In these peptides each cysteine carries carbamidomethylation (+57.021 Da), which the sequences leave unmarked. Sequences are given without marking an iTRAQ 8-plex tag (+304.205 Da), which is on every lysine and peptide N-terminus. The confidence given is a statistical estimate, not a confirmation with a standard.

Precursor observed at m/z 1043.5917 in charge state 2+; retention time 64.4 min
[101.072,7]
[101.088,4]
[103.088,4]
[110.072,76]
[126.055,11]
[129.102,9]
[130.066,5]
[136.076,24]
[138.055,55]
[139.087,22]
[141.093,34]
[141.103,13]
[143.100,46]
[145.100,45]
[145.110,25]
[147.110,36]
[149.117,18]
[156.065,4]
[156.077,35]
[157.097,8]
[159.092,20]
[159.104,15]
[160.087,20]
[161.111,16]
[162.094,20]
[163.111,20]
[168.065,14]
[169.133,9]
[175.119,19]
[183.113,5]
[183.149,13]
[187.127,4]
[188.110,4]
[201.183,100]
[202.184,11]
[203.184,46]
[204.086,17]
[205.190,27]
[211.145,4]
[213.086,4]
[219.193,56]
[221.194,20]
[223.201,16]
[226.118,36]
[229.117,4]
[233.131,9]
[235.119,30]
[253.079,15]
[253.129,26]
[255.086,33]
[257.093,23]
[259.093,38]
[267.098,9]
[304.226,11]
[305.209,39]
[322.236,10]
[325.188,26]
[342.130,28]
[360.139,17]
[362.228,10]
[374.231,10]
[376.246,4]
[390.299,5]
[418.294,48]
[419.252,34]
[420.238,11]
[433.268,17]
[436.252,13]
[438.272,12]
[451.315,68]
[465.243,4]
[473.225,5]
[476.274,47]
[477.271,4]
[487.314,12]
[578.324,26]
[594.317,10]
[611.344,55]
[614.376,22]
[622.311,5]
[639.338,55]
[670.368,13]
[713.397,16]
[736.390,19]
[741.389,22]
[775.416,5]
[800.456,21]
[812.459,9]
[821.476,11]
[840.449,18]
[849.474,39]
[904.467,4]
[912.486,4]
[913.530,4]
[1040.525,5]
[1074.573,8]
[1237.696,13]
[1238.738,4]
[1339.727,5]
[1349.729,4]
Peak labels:
m/z 451.315: y1
m/z 614.376: y2
m/z 800.456: y3
m/z 913.530: y4
m/z 419.252: b1
m/z 476.274: b2
m/z 639.338: b3
m/z 736.390: b4
m/z 849.474: b5
m/z 1074.573: b7
m/z 622.311: b3-17
m/z 611.344: a3
m/z 821.476: a5
m/z 436.252: int PIPQ
m/z 438.272: int IPQV
m/z 101.072: Q immonium
m/z 136.076: Y immonium
m/z 159.092: W immonium
m/z 305.209: whole tag
Top candidate: NGYPIPQVIWYK
Posterior probability: 99%
Mods: only the fixed ones; Precursor error: -8.8 ppm; Share of listed intensity explained: 25%; Cleavages seen: 10 of 11; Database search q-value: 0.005; Taxon: Homo sapiens; Precursor neutral mass: 2085.169 Da; Order taken from the database: P6-Q7

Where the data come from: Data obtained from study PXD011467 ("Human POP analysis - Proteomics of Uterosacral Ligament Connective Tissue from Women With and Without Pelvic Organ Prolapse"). organism=Homo sapiens. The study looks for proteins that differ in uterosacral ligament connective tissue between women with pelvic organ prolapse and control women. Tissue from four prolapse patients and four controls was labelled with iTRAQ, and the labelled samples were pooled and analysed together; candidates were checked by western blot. Digestion protease: trypsin. For these measurements the instrument was Q Exactive.